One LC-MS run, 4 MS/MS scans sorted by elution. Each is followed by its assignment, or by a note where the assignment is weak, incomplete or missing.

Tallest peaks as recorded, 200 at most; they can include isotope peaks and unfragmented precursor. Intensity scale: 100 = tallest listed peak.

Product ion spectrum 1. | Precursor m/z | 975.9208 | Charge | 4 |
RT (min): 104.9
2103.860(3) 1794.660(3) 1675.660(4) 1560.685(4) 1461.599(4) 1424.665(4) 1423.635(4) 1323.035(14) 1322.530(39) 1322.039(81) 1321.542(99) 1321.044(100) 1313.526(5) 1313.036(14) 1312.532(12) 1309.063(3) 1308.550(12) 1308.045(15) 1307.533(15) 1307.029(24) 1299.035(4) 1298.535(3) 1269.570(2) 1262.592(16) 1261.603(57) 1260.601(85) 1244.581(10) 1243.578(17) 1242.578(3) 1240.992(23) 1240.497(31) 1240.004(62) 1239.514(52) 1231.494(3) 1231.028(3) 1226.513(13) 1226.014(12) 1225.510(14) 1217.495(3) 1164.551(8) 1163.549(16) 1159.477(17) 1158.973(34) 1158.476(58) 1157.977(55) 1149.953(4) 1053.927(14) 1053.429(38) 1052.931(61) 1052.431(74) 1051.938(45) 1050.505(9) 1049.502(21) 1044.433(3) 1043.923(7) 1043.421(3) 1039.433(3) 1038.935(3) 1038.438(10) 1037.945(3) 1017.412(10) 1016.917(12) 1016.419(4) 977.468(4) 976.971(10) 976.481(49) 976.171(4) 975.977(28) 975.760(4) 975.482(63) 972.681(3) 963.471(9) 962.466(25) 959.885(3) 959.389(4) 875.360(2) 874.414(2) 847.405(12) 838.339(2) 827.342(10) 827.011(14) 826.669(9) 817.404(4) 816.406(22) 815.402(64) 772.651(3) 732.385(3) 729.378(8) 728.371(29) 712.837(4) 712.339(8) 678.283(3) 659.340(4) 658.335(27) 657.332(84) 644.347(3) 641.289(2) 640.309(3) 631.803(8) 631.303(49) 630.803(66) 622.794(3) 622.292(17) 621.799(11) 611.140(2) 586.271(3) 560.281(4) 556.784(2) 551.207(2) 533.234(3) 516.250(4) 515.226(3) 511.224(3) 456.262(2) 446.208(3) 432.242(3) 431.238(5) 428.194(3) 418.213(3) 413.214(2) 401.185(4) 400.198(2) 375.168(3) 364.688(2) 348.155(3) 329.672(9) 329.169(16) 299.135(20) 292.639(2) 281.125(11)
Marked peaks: y3 +QQR at 431.238 | y4 +E at 560.281 | y5 +P at 657.332 | y5(2+) at 329.169 | y6 +A at 728.371 | y6(2+) at 364.688 | y7 +S at 815.402 | y8 +F at 962.466 | y9 +S at 1049.502 | y10 +N at 1163.549 | y11 +P at 1260.601 | y11(2+) at 630.803 | y12(2+) +Y at 712.339 | b6 at 732.385 | b7 +D at 847.405 | b14 at 1675.660 | b14(2+) at 838.339 | b16(2+) +NQ at 959.389 | b18(2+) +GG at 1016.419 | b19(2+) +A at 1051.938 | b21(2+) +PN[+0.9840] at 1157.977 | b22(2+) +Y at 1239.514 | b22(3+) at 826.669 | b23(2+) +Y at 1321.044 | y5-NH3 at 640.309 | y9-H2O(2+) at 516.250 | y11-H2O at 1242.578 | y11-NH3 at 1243.578 | y11-H2O(2+) at 621.799 | y11-NH3(2+) at 622.292 | y22-NH3(2+) at 1231.028 | b19-NH3(2+) at 1043.421 | b23-NH3(2+) at 1312.532 | b26-NH3(2+) at 1461.599 | PNS-H2O internal at 281.125 | PNS internal at 299.135 | YPN internal at 375.168 | QRD internal at 400.198 | PNSF internal at 446.208 | PNSFS internal at 533.234 | y5(2+) 13C at 329.672 | y11-NH3(2+) 13C at 622.794 | y11(2+) 13C at 631.303 | y11(2+) 13C2 at 631.803 | y5 13C at 658.335 | y5 13C2 at 659.340 | y12(2+) 13C at 712.837 | y6 13C at 729.378 | y7 13C at 816.406 | y7 13C2 at 817.404 | b16(2+) 13C at 959.885 | y8 13C at 963.471 | b19-NH3(2+) 13C at 1043.923 | b19-NH3(2+) 13C2 at 1044.433 | y9 13C at 1050.505 | b19(2+) 13C at 1052.431 | b19(2+) 13C2 at 1052.931 | b19(2+) 13C3 at 1053.429 | b21(2+) 13C at 1158.476 | b21(2+) 13C2 at 1158.973 | b21(2+) 13C3 at 1159.477 | y10 13C at 1164.551 | y11-NH3 13C at 1244.581 | y11 13C at 1261.603 | b23-NH3(2+) 13C at 1313.036 | b23-NH3(2+) 13C2 at 1313.526 | b23(2+) 13C at 1321.542 | b23(2+) 13C2 at 1322.039 | b23(2+) 13C3 at 1322.530
Shortlist:
* VANYQRDGPMC[+57.0215]MHDNQGGAPN[+0.9840]YYPNSFSAPEQQR, probability 0.60
* VANYQRDGPMC[+57.0215]MHDNQ[+0.9840]GGAPNYYPNSFSAPEQQR, probability 0.15
* VANYQRDGPMC[+57.0215]MHDN[+0.9840]QGGAPNYYPNSFSAPEQQR, probability 0.15
Too few site-determining ions to place the modification firmly.
Protein match: Catalase (Cat, P24270); Taxon: Mus musculus

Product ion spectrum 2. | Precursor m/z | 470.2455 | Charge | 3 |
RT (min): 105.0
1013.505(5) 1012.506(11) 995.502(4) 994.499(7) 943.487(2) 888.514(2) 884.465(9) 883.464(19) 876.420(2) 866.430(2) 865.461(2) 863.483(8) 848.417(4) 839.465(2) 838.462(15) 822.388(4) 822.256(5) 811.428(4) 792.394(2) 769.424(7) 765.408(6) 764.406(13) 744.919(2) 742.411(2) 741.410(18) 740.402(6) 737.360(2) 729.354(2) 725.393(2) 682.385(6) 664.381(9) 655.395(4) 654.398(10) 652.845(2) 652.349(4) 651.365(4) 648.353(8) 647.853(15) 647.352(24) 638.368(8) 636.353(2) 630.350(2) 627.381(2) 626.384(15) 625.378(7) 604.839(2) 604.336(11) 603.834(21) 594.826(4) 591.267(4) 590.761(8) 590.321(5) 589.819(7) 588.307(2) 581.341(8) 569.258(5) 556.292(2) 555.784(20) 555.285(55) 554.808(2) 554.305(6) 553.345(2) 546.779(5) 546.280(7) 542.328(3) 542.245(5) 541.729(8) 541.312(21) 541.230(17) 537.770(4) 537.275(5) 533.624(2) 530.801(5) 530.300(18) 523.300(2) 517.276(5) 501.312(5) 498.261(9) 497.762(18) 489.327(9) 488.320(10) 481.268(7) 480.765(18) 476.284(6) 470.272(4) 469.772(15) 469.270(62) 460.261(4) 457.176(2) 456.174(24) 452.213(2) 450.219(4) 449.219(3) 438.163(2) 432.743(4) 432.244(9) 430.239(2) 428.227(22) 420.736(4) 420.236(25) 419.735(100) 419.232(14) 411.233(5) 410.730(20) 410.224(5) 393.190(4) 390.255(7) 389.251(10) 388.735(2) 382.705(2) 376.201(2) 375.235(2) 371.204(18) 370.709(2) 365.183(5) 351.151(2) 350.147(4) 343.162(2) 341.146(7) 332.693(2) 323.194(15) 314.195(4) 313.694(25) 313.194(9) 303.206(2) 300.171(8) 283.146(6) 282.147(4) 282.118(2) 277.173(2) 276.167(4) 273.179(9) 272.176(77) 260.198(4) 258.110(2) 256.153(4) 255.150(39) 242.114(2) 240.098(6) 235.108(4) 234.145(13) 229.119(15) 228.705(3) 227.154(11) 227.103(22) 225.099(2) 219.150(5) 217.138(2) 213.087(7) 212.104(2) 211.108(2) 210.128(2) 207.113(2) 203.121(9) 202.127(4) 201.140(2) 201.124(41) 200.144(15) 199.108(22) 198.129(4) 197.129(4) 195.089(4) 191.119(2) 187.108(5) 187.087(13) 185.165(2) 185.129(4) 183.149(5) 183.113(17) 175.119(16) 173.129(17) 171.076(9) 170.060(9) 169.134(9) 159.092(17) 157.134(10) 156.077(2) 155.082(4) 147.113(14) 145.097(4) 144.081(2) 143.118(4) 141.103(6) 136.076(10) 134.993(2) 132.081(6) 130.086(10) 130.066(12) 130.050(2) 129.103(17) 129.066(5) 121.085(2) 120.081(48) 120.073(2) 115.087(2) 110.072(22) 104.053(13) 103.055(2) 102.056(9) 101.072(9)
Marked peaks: y1 +K at 147.113 | y2 +S at 234.145 | y3 +H at 371.204 | y4 +G at 428.227 | y5 +L at 541.312 | y6 +L at 654.398 | y7 +D at 769.424 | y8 +N at 883.464 | y9 +Q[+0.9840] at 1012.506 | y10(2+) +P at 555.285 | b2 +WI at 300.171 | y1-H2O at 129.103 | y1-NH3 at 130.086 | y5-H2O at 523.300 | y8-H2O at 865.461 | y8-NH3 at 866.430 | y9-H2O at 994.499 | y10-H2O(2+) at 546.280 | a2 at 272.176 | GHS internal at 282.118 | PQ[+0.9840]N internal at 341.146 | NDL internal at 343.162 | PQ[+0.9840]ND internal at 456.174 | PQ[+0.9840]NDL internal at 569.258 | immonium H at 110.072 | immonium W at 159.092 | a2 13C at 273.179 | PQ[+0.9840]ND internal 13C at 457.176 | y10-H2O(2+) 13C at 546.779 | y10(2+) 13C at 555.784 | y8 13C at 884.465 | y9-H2O 13C at 995.502 | y9 13C at 1013.505
Shortlist:
* WIPQ[+0.9840]NDLLGHSK, probability 0.95
Explained intensity: 25%; Protein match: UDP-glucuronosyltransferase (Ugt2b34, Q8K154); Taxon: Mus musculus

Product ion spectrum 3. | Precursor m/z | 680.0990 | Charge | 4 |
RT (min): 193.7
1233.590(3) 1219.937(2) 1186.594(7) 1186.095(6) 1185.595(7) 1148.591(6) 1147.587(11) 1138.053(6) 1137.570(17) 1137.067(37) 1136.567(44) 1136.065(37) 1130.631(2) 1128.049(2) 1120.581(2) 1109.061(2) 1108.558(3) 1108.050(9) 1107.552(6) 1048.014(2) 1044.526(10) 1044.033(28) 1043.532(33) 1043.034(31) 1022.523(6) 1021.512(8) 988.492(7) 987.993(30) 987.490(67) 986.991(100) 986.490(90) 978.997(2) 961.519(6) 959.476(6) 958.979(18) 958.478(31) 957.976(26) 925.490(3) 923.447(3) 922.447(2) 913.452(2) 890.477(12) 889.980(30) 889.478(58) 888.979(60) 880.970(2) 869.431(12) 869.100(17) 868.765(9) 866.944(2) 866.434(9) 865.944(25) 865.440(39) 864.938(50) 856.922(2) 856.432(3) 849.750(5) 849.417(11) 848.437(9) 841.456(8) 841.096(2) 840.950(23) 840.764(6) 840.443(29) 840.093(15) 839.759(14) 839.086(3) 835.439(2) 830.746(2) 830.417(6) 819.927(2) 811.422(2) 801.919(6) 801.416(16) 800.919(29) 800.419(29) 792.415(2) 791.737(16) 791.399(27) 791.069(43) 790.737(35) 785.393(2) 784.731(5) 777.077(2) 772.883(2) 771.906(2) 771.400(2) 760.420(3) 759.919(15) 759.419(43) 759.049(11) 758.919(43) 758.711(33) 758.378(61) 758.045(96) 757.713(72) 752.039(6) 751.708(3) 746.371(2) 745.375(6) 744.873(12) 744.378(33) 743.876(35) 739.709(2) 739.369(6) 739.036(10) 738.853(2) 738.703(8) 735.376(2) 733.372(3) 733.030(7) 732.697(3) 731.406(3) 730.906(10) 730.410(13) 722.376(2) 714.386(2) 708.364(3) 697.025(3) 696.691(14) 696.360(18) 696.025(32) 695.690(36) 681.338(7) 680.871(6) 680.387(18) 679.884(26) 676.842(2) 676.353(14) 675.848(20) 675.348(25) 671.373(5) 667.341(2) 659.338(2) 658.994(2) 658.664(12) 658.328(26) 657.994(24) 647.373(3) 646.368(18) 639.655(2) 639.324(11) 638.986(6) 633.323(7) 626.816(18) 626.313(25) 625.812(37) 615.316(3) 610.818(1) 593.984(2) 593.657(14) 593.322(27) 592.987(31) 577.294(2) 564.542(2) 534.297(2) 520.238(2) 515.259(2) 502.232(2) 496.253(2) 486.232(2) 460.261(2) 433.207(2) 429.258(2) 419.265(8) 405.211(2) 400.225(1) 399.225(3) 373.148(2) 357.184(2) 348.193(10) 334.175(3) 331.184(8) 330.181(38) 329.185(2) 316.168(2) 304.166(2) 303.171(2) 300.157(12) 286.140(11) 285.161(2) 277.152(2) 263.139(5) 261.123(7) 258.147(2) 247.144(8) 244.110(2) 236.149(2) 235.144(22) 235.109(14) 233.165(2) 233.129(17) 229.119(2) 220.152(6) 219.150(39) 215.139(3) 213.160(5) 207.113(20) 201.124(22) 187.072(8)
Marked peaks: no assignments
Shortlist: no reliable match

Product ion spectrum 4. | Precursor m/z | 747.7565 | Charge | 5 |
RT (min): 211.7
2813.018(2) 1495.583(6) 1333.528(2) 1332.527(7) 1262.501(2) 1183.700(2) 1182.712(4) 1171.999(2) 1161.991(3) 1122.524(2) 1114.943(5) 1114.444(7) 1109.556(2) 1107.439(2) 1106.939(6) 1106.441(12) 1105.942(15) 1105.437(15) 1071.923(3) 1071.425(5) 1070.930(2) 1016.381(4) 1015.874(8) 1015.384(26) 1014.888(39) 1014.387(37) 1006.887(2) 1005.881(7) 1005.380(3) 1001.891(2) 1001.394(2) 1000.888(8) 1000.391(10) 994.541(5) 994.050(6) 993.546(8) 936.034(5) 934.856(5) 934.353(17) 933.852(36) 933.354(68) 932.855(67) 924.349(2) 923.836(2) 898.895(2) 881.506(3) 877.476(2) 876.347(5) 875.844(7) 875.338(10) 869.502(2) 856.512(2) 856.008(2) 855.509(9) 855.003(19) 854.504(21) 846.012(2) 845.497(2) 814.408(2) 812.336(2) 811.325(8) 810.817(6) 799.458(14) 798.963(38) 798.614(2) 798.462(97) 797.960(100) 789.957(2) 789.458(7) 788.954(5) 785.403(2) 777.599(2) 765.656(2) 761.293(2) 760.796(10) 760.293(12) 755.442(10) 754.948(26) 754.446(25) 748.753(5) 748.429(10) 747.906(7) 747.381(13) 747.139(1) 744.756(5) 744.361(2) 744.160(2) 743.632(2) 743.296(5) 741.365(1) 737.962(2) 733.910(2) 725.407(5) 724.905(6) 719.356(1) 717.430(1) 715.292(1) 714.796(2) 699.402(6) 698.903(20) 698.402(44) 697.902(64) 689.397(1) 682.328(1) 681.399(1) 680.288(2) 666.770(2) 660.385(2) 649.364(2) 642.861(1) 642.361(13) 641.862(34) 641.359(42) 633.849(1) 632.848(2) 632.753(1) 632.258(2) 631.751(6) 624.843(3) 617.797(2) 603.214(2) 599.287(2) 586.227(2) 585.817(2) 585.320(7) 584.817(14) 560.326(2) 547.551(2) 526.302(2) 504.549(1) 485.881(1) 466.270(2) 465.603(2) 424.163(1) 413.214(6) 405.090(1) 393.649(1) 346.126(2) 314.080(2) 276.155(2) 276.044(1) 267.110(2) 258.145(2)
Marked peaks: y2 +EK at 276.155 | y3 +H at 413.214 | y4 +L at 526.302 | y6 +C[+57.0215]V at 785.403 | y9(2+) +NRL at 584.817 | y10(2+) +L at 641.359 | y11(2+) +I at 697.902 | y11(3+) at 465.603 | y12(2+) +L at 754.446 | y13(2+) +S at 797.960 | y14(2+) +L at 854.504 | y15(2+) +Y at 936.034 | y16(2+) +D at 993.546 | b3 +C[+39.9949]C[+57.0215]T at 405.090 | b10 at 1262.501 | b10(2+) at 631.751 | b11(2+) +P at 680.288 | b12(2+) +C[+57.0215] at 760.293 | b13(2+) +T at 810.817 | b14(2+) +E at 875.338 | b15(2+) +D at 932.855 | b16(2+) +Y at 1014.387 | b17(2+) +L at 1070.930 | b18(2+) +S at 1114.444 | b18(3+) at 743.296 | y2-H2O at 258.145 | y10-NH3(2+) at 632.848 | y11-NH3(2+) at 689.397 | y13-H2O(2+) at 788.954 | y14-H2O(2+) at 845.497 | b16-H2O(2+) at 1005.380 | b16-NH3(2+) at 1005.881 | b18-H2O(2+) at 1105.437 | b19-H2O(2+) at 1161.991 | a2 at 276.044 | parent-H2O(5+) at 744.160 | HE internal at 267.110 | ESE internal at 346.126 | y9(2+) 13C at 585.320 | y9(2+) 13C2 at 585.817 | b10(2+) 13C at 632.258 | y10(2+) 13C at 641.862 | y10(2+) 13C2 at 642.361 | y10(2+) 13C3 at 642.861 | y11(2+) 13C at 698.402 | y11(2+) 13C2 at 698.903 | y11(2+) 13C3 at 699.402 | b18(3+) 13C at 743.632 | parent-H2O(5+) 13C at 744.361 | y12(2+) 13C at 754.948 | b12(2+) 13C at 760.796 | b12(2+) 13C2 at 761.293 | y13-H2O(2+) 13C at 789.458 | y13-H2O(2+) 13C2 at 789.957 | y13(2+) 13C at 798.462 | y13(2+) 13C2 at 798.963 | y13(2+) 13C3 at 799.458 | b13(2+) 13C at 811.325 | y14(2+) 13C at 855.003 | y14(2+) 13C2 at 855.509 | y14(2+) 13C3 at 856.008 | b14(2+) 13C at 875.844 | b14(2+) 13C2 at 876.347 | b15(2+) 13C at 933.354 | b15(2+) 13C2 at 933.852 | b15(2+) 13C3 at 934.353 | y16(2+) 13C at 994.050 | b16(2+) 13C at 1014.888 | b16(2+) 13C2 at 1015.384 | b18-H2O(2+) 13C at 1105.942 | b18-H2O(2+) 13C2 at 1106.441 | b18-H2O(2+) 13C3 at 1106.939 | b18(2+) 13C at 1114.943
Shortlist:
* C[+39.9949]C[+57.0215]TKPESERMPC[+57.0215]TEDYLSLILNRLC[+57.0215]VLHEK, probability 0.75

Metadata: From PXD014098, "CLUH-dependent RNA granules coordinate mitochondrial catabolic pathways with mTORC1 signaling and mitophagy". The sample was taken from Mus musculus. Recorded for this sample: material: primary hepatocytes; genotype: liver-specific Cluh knockout. The enzyme used for digestion was trypsin. Instrument: Q Exactive, HCD.